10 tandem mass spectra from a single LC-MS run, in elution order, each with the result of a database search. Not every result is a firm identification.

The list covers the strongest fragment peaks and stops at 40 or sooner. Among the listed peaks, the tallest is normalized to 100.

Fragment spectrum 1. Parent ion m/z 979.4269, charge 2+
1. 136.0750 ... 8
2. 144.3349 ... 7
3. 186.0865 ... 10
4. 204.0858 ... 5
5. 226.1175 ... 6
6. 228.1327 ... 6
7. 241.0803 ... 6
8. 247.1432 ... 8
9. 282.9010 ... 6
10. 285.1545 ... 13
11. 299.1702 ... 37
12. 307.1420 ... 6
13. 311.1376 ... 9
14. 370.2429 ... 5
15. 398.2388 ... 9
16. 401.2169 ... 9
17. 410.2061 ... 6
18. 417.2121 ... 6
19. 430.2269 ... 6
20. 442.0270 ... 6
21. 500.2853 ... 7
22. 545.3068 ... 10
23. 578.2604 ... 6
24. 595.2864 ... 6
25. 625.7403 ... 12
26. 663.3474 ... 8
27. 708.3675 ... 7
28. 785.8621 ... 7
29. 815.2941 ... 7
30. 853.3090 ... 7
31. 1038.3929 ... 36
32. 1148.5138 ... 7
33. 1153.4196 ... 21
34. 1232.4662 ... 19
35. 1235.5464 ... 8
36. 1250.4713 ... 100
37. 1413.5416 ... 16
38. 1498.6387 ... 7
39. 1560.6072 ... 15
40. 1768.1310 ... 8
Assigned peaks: [(307.1420, "y2"), (853.3090, "y6"), (1038.3929, "y8"), (1153.4196, "y9"), (1250.4713, "y10"), (625.7403, "y10^2+"), (1413.5416, "y11"), (1560.6072, "y12"), (299.1702, "b3"), (398.2388, "b4"), (545.3068, "b5"), (708.3675, "b6"), (1232.4662, "y10-18"), (370.2429, "a4"), (186.0865, "int. GQ"), (228.1327, "int. QV"), (247.1432, "int. VF"), (285.1545, "int. GQV"), (311.1376, "int. FY"), (410.2061, "int. VFY"), (136.0750, "immonium Y")]
Hits:
#1 IGQVFYPN(+0.98)GQC(+57.02)QEEC(+57.02)K (99%)

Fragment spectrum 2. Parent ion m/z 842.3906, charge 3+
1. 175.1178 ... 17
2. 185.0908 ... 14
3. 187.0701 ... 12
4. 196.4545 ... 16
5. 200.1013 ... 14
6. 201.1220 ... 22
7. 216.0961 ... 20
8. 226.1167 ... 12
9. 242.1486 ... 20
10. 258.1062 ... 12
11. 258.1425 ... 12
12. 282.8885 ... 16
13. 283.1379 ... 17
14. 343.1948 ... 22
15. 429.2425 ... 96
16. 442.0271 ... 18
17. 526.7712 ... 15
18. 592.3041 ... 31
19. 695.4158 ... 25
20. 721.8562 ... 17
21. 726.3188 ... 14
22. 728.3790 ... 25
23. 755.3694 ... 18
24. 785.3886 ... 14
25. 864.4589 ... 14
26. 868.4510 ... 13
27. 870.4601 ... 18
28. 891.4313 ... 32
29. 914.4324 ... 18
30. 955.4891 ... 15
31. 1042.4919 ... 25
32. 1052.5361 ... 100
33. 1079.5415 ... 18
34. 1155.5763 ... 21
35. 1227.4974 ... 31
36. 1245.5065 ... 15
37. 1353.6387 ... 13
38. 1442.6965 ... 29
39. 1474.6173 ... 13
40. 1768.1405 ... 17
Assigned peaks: [(429.2425, "y4"), (592.3041, "y5"), (755.3694, "y6"), (868.4510, "y7"), (955.4891, "y8"), (1052.5361, "y9"), (526.7712, "y9^2+"), (187.0701, "b2"), (258.1062, "b3"), (726.3188, "b7"), (1245.5065, "b13"), (258.1425, "y2-17"), (1227.4974, "b13-18"), (185.0908, "int. PS"), (201.1220, "int. SL"), (283.1379, "int. PGQ")]
Hits:
#1 GEAMSHLNSSSGSVEPSLYYPGQK (90%)

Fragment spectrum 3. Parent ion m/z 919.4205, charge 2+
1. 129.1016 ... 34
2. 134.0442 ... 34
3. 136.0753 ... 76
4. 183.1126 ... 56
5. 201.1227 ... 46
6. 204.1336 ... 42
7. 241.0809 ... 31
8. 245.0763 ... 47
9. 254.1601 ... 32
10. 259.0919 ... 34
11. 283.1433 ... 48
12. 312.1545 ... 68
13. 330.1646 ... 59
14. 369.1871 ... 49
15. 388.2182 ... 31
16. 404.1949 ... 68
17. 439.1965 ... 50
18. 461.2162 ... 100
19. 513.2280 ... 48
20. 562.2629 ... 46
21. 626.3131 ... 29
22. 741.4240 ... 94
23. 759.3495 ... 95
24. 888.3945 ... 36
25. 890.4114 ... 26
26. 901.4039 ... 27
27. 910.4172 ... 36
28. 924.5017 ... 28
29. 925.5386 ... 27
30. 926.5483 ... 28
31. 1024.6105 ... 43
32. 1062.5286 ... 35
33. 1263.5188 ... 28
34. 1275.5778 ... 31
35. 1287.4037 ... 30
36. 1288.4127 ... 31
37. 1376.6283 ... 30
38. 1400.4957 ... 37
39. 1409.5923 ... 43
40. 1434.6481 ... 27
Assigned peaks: [(204.1336, "y2"), (759.3495, "y7"), (888.3945, "y8"), (1409.5923, "y12"), (201.1227, "b2"), (330.1646, "b3"), (129.1016, "y1-18"), (183.1126, "b2-18"), (312.1545, "b3-18")]
Hits:
#1 VTEVFDC(+57.02)VEPDDVEGK (90%)

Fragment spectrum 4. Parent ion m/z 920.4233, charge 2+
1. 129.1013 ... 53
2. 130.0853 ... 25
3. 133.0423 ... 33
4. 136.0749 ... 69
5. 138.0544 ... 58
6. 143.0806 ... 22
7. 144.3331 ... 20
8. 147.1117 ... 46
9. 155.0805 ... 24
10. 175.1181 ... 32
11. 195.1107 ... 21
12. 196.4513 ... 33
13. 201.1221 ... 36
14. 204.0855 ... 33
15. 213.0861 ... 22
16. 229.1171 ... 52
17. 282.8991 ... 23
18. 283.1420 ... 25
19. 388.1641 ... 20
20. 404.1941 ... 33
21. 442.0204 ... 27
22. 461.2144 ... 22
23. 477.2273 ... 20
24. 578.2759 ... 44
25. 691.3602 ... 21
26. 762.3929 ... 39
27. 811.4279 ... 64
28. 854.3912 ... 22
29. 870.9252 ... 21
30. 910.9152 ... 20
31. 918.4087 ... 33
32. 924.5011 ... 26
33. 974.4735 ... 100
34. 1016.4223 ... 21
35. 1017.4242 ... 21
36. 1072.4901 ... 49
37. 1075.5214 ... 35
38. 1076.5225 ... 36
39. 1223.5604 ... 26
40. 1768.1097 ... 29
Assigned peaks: [(147.1117, "y1"), (477.2273, "y4"), (578.2759, "y5"), (691.3602, "y6"), (762.3929, "y7"), (974.4735, "y9"), (1075.5214, "y10"), (229.1171, "b2"), (129.1013, "y1-18"), (130.0853, "y1-17"), (201.1221, "a2"), (388.1641, "int. IC(+57.02)N"), (133.0423, "immonium C(cam)"), (1076.5225, "y10 M+1")]
Hits:
#1 VEIC(+57.02)NM(+15.99)TPDALTDNTK isolated at M+2 (98%)

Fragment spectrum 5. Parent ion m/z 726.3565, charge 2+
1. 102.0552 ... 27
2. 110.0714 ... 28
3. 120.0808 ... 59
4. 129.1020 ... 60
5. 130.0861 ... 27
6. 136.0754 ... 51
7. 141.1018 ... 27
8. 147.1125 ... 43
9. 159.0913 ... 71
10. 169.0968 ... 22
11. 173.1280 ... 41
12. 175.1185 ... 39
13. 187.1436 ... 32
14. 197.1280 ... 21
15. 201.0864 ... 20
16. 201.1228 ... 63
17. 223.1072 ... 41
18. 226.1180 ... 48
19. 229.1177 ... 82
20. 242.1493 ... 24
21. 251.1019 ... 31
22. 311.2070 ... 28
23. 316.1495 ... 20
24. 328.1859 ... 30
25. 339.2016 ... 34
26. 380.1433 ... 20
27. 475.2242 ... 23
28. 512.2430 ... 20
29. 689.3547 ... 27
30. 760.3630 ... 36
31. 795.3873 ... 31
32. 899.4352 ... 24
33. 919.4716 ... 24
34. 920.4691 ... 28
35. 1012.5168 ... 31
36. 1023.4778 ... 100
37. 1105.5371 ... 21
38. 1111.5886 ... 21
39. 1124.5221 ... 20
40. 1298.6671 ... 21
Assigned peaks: [(147.1125, "y1"), (795.3873, "y7"), (1023.4778, "y9"), (512.2430, "y9^2+"), (1124.5221, "y10"), (229.1177, "b2"), (328.1859, "b3"), (129.1020, "y1-18"), (130.0861, "y1-17"), (201.1228, "a2"), (316.1495, "int. DVT"), (102.0552, "immonium E"), (120.0808, "immonium F")]
Hits:
#1 IDVTPMSGFDLEK (90%)

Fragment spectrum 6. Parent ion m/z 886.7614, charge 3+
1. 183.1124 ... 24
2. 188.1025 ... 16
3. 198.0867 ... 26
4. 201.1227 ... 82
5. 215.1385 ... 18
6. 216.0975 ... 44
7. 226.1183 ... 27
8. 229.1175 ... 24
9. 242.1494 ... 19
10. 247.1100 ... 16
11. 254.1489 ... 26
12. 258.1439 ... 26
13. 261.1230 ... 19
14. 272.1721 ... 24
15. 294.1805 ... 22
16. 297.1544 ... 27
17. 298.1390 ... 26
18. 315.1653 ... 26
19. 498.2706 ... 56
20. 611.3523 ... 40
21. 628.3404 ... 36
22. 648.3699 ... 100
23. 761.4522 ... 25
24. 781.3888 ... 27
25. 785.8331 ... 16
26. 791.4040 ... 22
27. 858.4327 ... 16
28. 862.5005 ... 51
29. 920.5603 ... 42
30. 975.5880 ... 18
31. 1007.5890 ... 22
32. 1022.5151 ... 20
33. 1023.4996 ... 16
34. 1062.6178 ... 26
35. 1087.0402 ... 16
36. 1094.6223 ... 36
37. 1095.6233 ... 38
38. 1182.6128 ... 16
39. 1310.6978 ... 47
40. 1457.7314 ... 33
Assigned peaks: [(648.3699, "y5"), (761.4522, "y6"), (862.5005, "y7"), (975.5880, "y8"), (1062.6178, "y9"), (258.1439, "y2-17")]
Hits:
#1 QESSLVEETGEDYQ(+0.98)SITLPYIQK (20%)
#2 QESSLVEETGEDYQSITLPYIQK isolated at M+1 (20%)
#3 Q(+0.98)ESSLVEETGEDYQSITLPYIQK (20%)
The extra dalton could be deamidation or an isotope peak.

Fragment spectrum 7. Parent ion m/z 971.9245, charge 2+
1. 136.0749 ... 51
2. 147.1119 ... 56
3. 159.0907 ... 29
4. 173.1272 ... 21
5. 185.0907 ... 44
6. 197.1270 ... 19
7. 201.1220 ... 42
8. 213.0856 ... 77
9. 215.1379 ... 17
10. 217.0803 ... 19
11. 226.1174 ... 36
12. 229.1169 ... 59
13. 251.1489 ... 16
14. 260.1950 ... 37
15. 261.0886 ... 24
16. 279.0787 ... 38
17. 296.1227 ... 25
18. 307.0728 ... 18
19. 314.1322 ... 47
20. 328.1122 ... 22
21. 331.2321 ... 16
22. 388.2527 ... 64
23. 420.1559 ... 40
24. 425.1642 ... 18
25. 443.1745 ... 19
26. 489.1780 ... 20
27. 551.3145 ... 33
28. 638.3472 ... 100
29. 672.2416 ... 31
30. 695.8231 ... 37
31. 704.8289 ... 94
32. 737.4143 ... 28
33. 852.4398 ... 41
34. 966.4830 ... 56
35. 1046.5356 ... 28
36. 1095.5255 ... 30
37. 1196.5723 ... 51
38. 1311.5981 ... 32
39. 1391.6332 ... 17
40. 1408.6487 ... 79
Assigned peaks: [(147.1119, "y1"), (260.1950, "y2"), (331.2321, "y3"), (388.2527, "y4"), (551.3145, "y5"), (638.3472, "y6"), (737.4143, "y7"), (852.4398, "y8"), (966.4830, "y9"), (1095.5255, "y10"), (1196.5723, "y11"), (1311.5981, "y12"), (1408.6487, "y13"), (704.8289, "y13^2+"), (307.0728, "b2"), (420.1559, "b3"), (1391.6332, "y13-17"), (695.8231, "y13-18^2+"), (279.0787, "a2"), (185.0907, "int. DP-28"), (201.1220, "int. LD-28"), (213.0856, "int. DP"), (217.0803, "int. DT"), (229.1169, "int. LD"), (296.1227, "int. PDT-18"), (314.1322, "int. PDT"), (328.1122, "int. DPD"), (443.1745, "int. PDTE"), (672.2416, "int. PDTEND"), (136.0749, "immonium Y")]
Hits:
#1 C(+39.99)YLDPDTENDVSYGALK (75%)

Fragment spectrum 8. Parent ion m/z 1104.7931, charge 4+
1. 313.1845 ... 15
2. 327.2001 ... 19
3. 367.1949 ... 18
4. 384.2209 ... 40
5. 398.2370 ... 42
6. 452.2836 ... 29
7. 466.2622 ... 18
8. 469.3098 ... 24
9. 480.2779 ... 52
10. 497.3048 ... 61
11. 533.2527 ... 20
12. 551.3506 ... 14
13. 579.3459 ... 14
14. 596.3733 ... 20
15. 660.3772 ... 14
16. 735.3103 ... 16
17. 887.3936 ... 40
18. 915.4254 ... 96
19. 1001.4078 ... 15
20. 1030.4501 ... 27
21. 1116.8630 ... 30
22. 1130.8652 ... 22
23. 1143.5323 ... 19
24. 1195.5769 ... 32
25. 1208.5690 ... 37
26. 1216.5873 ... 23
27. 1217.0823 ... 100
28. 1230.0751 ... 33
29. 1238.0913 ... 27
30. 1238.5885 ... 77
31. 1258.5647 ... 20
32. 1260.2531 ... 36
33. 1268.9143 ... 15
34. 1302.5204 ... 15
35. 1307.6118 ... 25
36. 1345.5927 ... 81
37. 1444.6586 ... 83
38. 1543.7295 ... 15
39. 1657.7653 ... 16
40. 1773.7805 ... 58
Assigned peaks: [(533.2527, "y4"), (735.3103, "y6"), (1001.4078, "y8"), (1238.0913, "y21^2+"), (398.2370, "b4"), (497.3048, "b5"), (596.3733, "b6"), (480.2779, "b5-17"), (579.3459, "b6-17"), (469.3098, "a5"), (313.1845, "int. NVV"), (327.2001, "int. INV"), (1238.5885, "y21^2+ M+1")]
Hits:
#1 GLINVVSDIDPSQFRPSDPPPPRRPLN(+0.98)FAETHESDEEQK isolated at M+1 (55%)

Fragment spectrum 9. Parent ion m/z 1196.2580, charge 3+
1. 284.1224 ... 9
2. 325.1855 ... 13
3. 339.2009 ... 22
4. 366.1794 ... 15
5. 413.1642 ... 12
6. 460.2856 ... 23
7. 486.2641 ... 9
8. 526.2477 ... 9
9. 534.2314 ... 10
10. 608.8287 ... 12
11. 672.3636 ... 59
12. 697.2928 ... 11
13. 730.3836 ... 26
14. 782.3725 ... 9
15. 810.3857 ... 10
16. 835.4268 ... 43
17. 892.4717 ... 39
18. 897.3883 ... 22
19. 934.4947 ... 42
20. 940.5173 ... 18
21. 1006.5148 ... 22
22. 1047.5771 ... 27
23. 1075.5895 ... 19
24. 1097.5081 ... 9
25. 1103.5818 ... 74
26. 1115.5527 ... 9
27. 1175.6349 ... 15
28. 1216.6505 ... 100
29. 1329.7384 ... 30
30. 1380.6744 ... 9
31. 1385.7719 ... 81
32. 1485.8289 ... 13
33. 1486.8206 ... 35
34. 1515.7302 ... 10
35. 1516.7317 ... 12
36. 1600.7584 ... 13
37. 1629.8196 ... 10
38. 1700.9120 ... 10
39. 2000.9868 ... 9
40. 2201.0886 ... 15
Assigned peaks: [(892.4717, "y8"), (1006.5148, "y9"), (1216.6505, "y11"), (608.8287, "y11^2+"), (1329.7384, "y12"), (1485.8289, "y14"), (366.1794, "b3"), (1600.7584, "b14"), (534.2314, "b5-17"), (697.2928, "b6-17"), (810.3857, "b7-17"), (1097.5081, "b10-18"), (325.1855, "int. PIN"), (1486.8206, "y14 M+1")]
Hits:
#1 FAFANYINSSLEKDPDC(+57.02)QGVLPINPSTEALFK isolated at M+1 (35%)
#2 FAFANYINSSLEKDPDC(+57.02)Q(+0.98)GVLPINPSTEALFK (20%)
The extra dalton could be deamidation or an isotope peak.

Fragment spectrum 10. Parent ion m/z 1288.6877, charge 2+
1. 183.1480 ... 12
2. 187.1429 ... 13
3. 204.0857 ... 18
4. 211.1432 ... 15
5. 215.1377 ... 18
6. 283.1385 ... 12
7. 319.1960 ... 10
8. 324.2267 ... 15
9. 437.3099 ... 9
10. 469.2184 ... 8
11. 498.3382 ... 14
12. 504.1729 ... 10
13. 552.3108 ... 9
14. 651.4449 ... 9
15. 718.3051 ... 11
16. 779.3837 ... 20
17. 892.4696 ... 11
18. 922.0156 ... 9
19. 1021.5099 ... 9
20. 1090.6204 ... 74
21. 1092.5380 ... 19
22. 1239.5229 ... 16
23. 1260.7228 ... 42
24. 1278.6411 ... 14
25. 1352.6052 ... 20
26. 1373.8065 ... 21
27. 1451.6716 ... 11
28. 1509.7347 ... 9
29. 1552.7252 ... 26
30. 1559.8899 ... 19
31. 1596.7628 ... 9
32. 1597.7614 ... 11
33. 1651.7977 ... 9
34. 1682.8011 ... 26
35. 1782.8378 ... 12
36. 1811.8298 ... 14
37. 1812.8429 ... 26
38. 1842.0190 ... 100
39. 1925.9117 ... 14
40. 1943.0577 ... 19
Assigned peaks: [(779.3837, "y7"), (892.4696, "y8"), (1021.5099, "y9"), (1092.5380, "y10"), (1278.6411, "y12"), (1682.8011, "y16"), (1811.8298, "y17"), (215.1377, "b2"), (651.4449, "b6"), (187.1429, "a2"), (324.2267, "int. LLP"), (437.3099, "int. LLPL"), (1812.8429, "y17 M+1")]
Hits:
#1 TLLPLLLESSTESVAEISSTSLER isolated at M+1 (90%)

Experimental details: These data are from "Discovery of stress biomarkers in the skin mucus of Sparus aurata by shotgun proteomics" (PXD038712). The analysed material came from Sparus aurata. Conditions of this sample: material: skin mucus; treatment: hypoxia. The digesting enzyme was trypsin. Note that the instrument was Q Exactive.